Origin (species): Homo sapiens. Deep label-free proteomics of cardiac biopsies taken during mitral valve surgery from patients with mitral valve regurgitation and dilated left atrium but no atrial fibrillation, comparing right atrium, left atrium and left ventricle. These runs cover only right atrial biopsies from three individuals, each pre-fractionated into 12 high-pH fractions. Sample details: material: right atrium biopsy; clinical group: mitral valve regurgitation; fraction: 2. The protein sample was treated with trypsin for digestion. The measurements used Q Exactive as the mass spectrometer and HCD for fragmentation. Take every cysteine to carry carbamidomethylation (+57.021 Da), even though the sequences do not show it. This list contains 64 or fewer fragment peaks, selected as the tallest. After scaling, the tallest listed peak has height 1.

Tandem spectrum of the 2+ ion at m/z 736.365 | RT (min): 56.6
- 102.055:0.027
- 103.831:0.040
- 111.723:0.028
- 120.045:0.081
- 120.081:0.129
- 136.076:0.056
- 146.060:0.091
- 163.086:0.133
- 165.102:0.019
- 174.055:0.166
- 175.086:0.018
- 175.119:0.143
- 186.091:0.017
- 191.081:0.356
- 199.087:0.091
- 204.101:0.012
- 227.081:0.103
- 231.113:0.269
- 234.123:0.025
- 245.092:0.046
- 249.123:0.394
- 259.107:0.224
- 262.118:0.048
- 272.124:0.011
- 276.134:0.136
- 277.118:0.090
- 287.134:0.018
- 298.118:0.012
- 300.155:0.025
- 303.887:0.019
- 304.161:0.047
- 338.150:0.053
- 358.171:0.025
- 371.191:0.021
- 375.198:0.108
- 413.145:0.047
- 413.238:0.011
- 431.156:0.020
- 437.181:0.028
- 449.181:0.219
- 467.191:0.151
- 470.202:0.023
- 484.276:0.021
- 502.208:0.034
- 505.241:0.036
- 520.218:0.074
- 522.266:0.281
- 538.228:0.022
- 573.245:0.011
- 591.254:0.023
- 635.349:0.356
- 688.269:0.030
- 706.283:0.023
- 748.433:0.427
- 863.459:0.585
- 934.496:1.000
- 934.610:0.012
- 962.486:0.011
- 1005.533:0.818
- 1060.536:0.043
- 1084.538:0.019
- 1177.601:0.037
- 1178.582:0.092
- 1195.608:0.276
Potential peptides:
1. EFW(+3.99)AADIIFAER - highly likely
Mods: oxidation to kynurenine on W3
Theoretical neutral mass: 1470.7143 Da
From protein: Histone-lysine N-methyltransferase SMYD1 (SMYD1, Q8NB12)
Residues: 26-37
Observed mass: 1470.715 Da
Order not fixed by the main ion series: E1-F2
Labelled peaks: {"102.055": "a1", "120.081": "immonium F", "175.119": "y1", "234.123": "internal W(+3.99)A-CO", "249.123": "a2", "259.107": "b2-H2O", "262.118": "internal W(+3.99)A", "277.118": "b2", "287.134": "y2-NH3", "300.155": "internal ADI", "304.161": "y2", "338.150": "internal FW(+3.99)", "358.171": "y3-NH3", "371.191": "internal AADI", "375.198": "y3", "413.238": "internal ADII", "449.181": "b3-H2O", "467.191": "b3", "505.241": "y4-NH3", "520.218": "b4-H2O", "522.266": "y4", "538.228": "b4", "591.254": "b5-H2O", "635.349": "y5", "706.283": "b6-H2O", "748.433": "y6", "863.459": "y7", "934.496": "y8", "1005.533": "y9", "1177.601": "y10-H2O", "1178.582": "y10-NH3", "1195.608": "y10"}